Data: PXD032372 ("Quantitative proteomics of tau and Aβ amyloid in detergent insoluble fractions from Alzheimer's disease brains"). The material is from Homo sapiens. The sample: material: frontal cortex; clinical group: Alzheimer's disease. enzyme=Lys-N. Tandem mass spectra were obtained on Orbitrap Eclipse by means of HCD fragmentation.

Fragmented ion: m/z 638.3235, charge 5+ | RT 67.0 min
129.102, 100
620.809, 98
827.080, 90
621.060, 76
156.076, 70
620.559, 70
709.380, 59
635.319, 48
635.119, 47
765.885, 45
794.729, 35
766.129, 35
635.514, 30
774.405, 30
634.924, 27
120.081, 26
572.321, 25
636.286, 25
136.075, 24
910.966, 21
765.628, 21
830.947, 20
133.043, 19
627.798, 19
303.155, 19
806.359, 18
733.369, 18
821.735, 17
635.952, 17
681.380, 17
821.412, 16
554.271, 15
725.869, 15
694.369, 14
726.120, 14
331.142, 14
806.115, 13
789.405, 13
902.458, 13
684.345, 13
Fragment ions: y10(2+) at 681.380, y12(2+) +EG at 774.405, y13(2+) +L at 830.947, y14(2+) +C(+57.02) at 910.966, y16(3+) +FL at 694.369, y19(3+) +GED at 794.729, y20(3+) +P at 827.080, b5 at 572.321, b6 +H at 709.380, b10(2+) at 554.271, b11(2+) +F at 627.798, b12(2+) +L at 684.345, y12-NH3(2+) at 765.885, y14-NH3(2+) at 902.458, b7-NH3 at 789.405, p-NH3(5+) at 634.924, internal C(+57.02)GI at 331.142, imm(F) at 120.081, imm(C(cam)) at 133.043, p-NH3(5+) M+1 at 635.119, p-NH3(5+) M+2 at 635.319, p-NH3(5+) M+3 at 635.514
Proposed peptides:
  KC(+57.02)GIIHPGEDFLC(+57.02)LEGKEFNRRIRNE [0.90]
Modified residues: carbamidomethylation on C2 and carbamidomethylation on C13; Calculated monoisotopic mass: 3186.5815 Da; Share of listed intensity explained: 49%; Bonds covered: 9 of 25; Source protein: Plasma membrane calcium-transporting ATPase 2 (ATP2B2, Q01814); Taxon: Homo sapiens; Order not fixed by the main ion series: K1-I5, G8-D10, E15-G16, K17-E26